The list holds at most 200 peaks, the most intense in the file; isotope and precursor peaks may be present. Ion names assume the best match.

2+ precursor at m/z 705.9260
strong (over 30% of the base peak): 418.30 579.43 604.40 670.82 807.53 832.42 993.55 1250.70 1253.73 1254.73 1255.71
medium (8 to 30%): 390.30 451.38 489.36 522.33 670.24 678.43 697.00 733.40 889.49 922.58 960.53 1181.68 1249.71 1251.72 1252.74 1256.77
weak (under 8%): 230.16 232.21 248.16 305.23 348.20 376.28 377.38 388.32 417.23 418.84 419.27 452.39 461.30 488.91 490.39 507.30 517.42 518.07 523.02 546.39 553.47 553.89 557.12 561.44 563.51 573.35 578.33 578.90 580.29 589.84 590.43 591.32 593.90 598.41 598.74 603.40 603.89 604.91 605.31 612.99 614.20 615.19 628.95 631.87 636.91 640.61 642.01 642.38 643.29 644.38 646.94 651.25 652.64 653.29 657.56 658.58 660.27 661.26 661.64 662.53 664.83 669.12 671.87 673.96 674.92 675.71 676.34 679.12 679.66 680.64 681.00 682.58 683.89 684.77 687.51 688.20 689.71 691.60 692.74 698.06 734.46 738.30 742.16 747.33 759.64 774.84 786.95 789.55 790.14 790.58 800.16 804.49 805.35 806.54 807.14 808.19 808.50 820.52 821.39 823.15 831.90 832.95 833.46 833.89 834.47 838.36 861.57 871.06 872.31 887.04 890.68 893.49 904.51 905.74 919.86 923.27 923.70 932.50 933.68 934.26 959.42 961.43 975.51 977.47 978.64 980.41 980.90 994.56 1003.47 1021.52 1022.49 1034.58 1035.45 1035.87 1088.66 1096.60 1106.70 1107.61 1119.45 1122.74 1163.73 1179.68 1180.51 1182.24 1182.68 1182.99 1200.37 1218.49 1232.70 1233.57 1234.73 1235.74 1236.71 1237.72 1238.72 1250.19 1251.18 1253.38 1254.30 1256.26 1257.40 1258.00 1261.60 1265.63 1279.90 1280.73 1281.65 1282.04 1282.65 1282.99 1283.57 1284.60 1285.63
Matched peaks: 451.38 is y1, 522.33 is y2, 579.43 is y3, 678.43 is y4, 807.53 is y5, 922.58 is y6, 993.55 is y7, 418.30 is b1, 489.36 is b2, 604.40 is b3, 733.40 is b4, 832.42 is b5, 889.49 is b6, 960.53 is b7, 789.55 is y5-H2O, 390.30 is a1, 804.49 is a5, 697.00 is parent-H2O 2+, 452.39 is y1 isotope, 490.39 is b2 isotope, 580.29 is y3 isotope, 734.46 is b4 isotope, 890.68 is b6 isotope, 961.43 is b7 isotope, 994.56 is y7 isotope
Likeliest peptide: (tmtpro)-IADEVGAK(tmtpro)
Estimated probability: 0.99
Other contenders: none
PTMs: a TMTpro tag on the N-terminus and a TMTpro tag on K8; Formula: C50[13C]14H109N11[15N]4O19; Precursor error: -0.1 ppm; Explained intensity: 43%; Cleavages seen: 7 of 7; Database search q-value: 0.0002; Source protein: Serine hydroxymethyltransferase (glyA, A0A291QG22); Order taken from the database: none

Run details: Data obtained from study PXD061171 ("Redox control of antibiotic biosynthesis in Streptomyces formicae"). Derived from Streptomyces formicae. Recorded for this sample: material: whole-cell biomass; medium: SFM agar; time: 5 days growth. Enzyme: trypsin. Which instrument and fragmentation? Orbitrap Eclipse and CID. Fragments were measured at unit resolution, so match them within 0.5 m/z.